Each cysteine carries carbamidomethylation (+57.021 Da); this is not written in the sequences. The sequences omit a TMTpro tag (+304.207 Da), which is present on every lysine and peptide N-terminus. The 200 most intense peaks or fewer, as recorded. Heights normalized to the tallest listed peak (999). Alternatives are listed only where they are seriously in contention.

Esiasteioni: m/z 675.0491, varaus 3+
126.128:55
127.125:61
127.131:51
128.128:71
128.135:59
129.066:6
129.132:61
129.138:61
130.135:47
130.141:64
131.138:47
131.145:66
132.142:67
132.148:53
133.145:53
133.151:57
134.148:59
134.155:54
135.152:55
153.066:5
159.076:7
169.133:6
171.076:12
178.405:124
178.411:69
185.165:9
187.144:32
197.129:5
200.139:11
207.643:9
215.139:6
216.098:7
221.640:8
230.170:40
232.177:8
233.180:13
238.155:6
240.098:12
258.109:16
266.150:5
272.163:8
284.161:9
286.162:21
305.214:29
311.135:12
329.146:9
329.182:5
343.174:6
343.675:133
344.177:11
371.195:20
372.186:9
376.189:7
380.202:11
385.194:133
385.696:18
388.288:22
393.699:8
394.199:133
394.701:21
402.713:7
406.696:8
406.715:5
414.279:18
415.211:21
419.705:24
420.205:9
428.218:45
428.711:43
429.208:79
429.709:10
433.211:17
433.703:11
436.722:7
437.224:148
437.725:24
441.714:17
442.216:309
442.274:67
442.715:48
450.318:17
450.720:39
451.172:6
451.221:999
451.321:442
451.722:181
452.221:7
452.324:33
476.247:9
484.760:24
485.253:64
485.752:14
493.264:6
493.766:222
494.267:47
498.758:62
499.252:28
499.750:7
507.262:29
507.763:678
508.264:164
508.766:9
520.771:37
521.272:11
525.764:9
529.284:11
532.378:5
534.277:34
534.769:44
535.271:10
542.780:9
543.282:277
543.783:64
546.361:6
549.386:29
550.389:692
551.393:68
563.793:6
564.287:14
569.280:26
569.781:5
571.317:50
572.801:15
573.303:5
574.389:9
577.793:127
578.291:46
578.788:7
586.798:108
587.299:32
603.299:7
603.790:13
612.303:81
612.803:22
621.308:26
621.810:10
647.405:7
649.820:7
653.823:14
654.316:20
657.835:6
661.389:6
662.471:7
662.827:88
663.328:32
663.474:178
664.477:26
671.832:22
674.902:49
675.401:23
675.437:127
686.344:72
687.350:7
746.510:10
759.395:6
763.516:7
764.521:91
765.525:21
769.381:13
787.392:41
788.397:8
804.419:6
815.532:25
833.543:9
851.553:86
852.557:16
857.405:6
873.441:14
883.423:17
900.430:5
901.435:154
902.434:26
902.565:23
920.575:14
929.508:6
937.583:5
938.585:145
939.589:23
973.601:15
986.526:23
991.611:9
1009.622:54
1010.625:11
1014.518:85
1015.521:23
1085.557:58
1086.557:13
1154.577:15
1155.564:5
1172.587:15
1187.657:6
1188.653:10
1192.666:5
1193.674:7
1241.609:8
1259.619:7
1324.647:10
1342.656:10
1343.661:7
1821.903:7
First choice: HEDTNLASSTIVK - confident
PTMs: only the fixed ones; Molecular formula: C75[13C]14H149N19[15N]4O29; Monoisotopic mass: 2022.1243 Da; Precursor mass error: +0.6 ppm; Neutral mass: 2022.125 Da
Fragment annotation:
tag reporter: 126.128
tag reporter: 127.125
tag reporter: 127.131
tag reporter: 128.128
tag reporter: 128.135
tag reporter: 129.132
tag reporter: 129.138
tag reporter: 130.135
tag reporter: 130.141
tag reporter: 131.138
tag reporter: 131.145
tag reporter: 132.142
tag reporter: 132.148
tag reporter: 133.145
tag reporter: 133.151
tag reporter: 134.148
tag reporter: 134.155
tag reporter: 135.152
int. AS: 159.076
int. TI-CO: 187.144
int. TI-H2O: 197.129
int. TI: 215.139
int. TN: 216.098
b1^2: 221.640
int. LAS: 272.163
b2^2: 286.162
cleaved tag: 305.214
int. TNL: 329.182
b3^2: 343.675
b3^2 13C: 344.177
b4-H2O^2: 385.194
b4-H2O^2 13C: 385.696
b4^2: 394.199
b4^2 13C: 394.701
a1: 414.279
b5-H2O^2: 442.216
b1: 442.274
b5-H2O^2 13C: 442.715
b5^2: 451.221
y1: 451.321
b5^2 13C: 451.722
b5^2 13C2: 452.221
y1 13C: 452.324
b6-H2O^2: 498.758
b6-NH3^2: 499.252
b6-NH3^2 13C: 499.750
b6^2: 507.763
b6^2 13C: 508.264
b6^2 13C2: 508.766
y2-H2O: 532.378
b7-H2O^2: 534.277
b7-NH3^2: 534.769
b7-NH3^2 13C: 535.271
b7^2: 543.282
b7^2 13C: 543.783
y2: 550.389
y2 13C: 551.393
b2: 571.317
b8-H2O^2: 577.793
b8-H2O^2 13C: 578.291
b8-H2O^2 13C2: 578.788
b8^2: 586.798
b8^2 13C: 587.299
b9-H2O^2: 621.308
b9-H2O^2 13C: 621.810
y3: 663.474
y3 13C: 664.477
b10-H2O^2: 671.832
b3: 686.344
b3 13C: 687.350
y4-H2O: 746.510
a4: 759.395
y4: 764.521
y4 13C: 765.525
b4-H2O: 769.381
b4: 787.392
b4 13C: 788.397
y5-H2O: 833.543
y5: 851.553
y5 13C: 852.557
a5: 873.441
b5-H2O: 883.423
b5: 901.435
b5 13C: 902.434
y6-H2O: 920.575
y6: 938.585
y6 13C: 939.589
a6: 986.526
y7-H2O: 991.611
y7: 1009.622
y7 13C: 1010.625
b6: 1014.518
b6 13C: 1015.521
b7: 1085.557
b7 13C: 1086.557
b8-H2O: 1154.577
b8-NH3: 1155.564
b8: 1172.587
b9-H2O: 1241.609
b9: 1259.619
b10-H2O: 1342.656
b10-H2O 13C: 1343.661

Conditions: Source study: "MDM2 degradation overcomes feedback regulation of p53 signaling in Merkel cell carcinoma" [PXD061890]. The sample under study is from Homo sapiens. Enzymatic digestion was performed using trypsin. Instrument = Orbitrap Fusion Lumos; fragmentation = HCD.